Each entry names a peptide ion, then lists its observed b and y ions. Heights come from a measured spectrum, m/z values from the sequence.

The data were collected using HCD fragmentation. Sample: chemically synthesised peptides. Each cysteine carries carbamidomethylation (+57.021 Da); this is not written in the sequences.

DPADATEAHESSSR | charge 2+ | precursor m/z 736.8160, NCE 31
[175.119, 4%] <y1>
[213.087, 29%] <b2>
[262.151, 3%] <y2>
[284.124, 41%] <b3>
[349.183, 6%] <y3>
[387.180, 4%] <y7++>
[399.151, 40%] <b4>
[436.215, 24%] <y4>
[451.702, 2%] <y8++>
[470.188, 27%] <b5>
[502.226, 9%] <y9++>
[537.744, 21%] <y10++>
[565.258, 21%] <y5>
[571.236, 9%] <b6>
[595.258, 21%] <y11++>
[630.776, 11%] <y12++>
[679.303, 100%] <y13++>
[700.278, 6%] <b7>
[702.317, 42%] <y6>
[771.316, 8%] <b8>
[773.354, 48%] <y7>
[902.396, 42%] <y8>
[908.374, 6%] <b9>
[1003.444, 61%] <y9>
[1037.417, 5%] <b10>
[1074.481, 45%] <y10>
[1189.508, 51%] <y11>
[1260.545, 21%] <y12>

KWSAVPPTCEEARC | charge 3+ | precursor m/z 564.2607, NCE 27
[179.048, 15%] <y1>
[315.182, 3%] <b2>
[335.150, 3%] <y2>
[335.190, 8%] <b6++>
[383.716, 2%] <b7++>
[402.214, 1%] <b3>
[406.187, 9%] <y3>
[412.655, 7%] <y6++>
[434.240, 1%] <b8++>
[473.251, 3%] <b4>
[511.705, 6%] <y8++>
[535.229, 13%] <y4>
[560.232, 100%] <y9++>
[572.319, 69%] <b5>
[664.272, 15%] <y5>
[669.372, 4%] <b6>
[756.867, 3%] <b13++>
[824.303, 17%] <y6>
[867.472, 4%] <b8>
[925.350, 8%] <y7>
[1022.403, 10%] <y8>
[1027.503, 1%] <b9>
[1119.456, 1%] <y9>

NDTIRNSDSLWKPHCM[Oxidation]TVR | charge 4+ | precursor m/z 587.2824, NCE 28
[175.119, 13%] <y1>
[230.077, 36%] <b2>
[331.125, 6%] <b3>
[341.654, 11%] <y5++>
[375.235, 13%] <y3>
[410.184, 5%] <y6++>
[410.867, 13%] <y9+++>
[448.562, 8%] <y10+++>
[458.710, 64%] <b8++>
[458.710, 64%] <y7++>
[477.572, 32%] <b12+++>
[477.573, 32%] <y11+++>
[502.226, 9%] <b9++>
[515.915, 4%] <y12+++>
[522.270, 5%] <y4>
[522.758, 30%] <y8++>
[544.926, 3%] <y13+++>
[558.768, 9%] <b10++>
[600.310, 4%] <b5>
[615.797, 70%] <y9++>
[634.974, 20%] <y15+++>
[672.339, 22%] <y10++>
[672.668, 21%] <y16+++>
[682.301, 9%] <y5>
[706.351, 100%] <y17+++>
[714.353, 7%] <b6>
[715.855, 33%] <b12++>
[715.855, 33%] <y11++>
[744.693, 44%] <y18+++>
[773.369, 13%] <y12++>
[916.412, 49%] <b8>
[916.413, 49%] <y7>
[986.444, 8%] <b16++>
[1003.444, 13%] <b9>
[1116.528, 5%] <b10>
[1116.536, 5%] <y18++>

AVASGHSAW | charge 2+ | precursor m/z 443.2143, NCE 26
[171.113, 47%] <b2>
[205.097, 7%] <y1>
[242.150, 5%] <b3>
[276.134, 1%] <y2>
[322.643, 1%] <y6++>
[329.182, 1%] <b4>
[358.162, 6%] <y7++>
[363.166, 1%] <y3>
[407.696, 3%] <y8++>
[500.225, 3%] <y4>
[523.262, 1%] <b6>
[557.247, 6%] <y5>
[610.294, 2%] <b7>
[644.279, 19%] <y6>
[681.331, 5%] <b8>
[715.316, 100%] <y7>
[814.384, 2%] <y8>

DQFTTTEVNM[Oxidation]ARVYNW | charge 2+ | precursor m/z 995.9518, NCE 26
[205.097, 11%] <y1>
[244.093, 100%] <b2>
[319.140, 35%] <y2>
[391.161, 44%] <b3>
[482.203, 12%] <y3>
[492.209, 25%] <b4>
[737.373, 21%] <y5>
[755.354, 6%] <b13++>
[808.410, 15%] <y6>
[823.347, 9%] <b7>
[955.445, 13%] <y7>
[1069.488, 56%] <y8>
[1168.557, 40%] <y9>
[1297.599, 24%] <y10>
[1398.647, 20%] <y11>
[1499.695, 13%] <y12>
[1600.742, 7%] <y13>

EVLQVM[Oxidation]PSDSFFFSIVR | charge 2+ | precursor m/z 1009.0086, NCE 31
[175.119, 9%] <y1>
[229.118, 26%] <b2>
[274.187, 6%] <y2>
[342.202, 9%] <b3>
[387.271, 4%] <y3>
[470.261, 21%] <b4>
[474.303, 9%] <y4>
[569.329, 16%] <b5>
[621.372, 6%] <y5>
[651.330, 7%] <y11++>
[716.365, 9%] <b6>
[724.848, 7%] <y12++>
[768.440, 7%] <y6>
[774.382, 3%] <y13++>
[838.411, 1%] <y14++>
[915.509, 3%] <y7>
[1002.541, 16%] <y8>
[1117.568, 5%] <y9>
[1204.600, 5%] <y10>
[1301.652, 100%] <y11>
[1448.688, 23%] <y12>
[1547.756, 7%] <y13>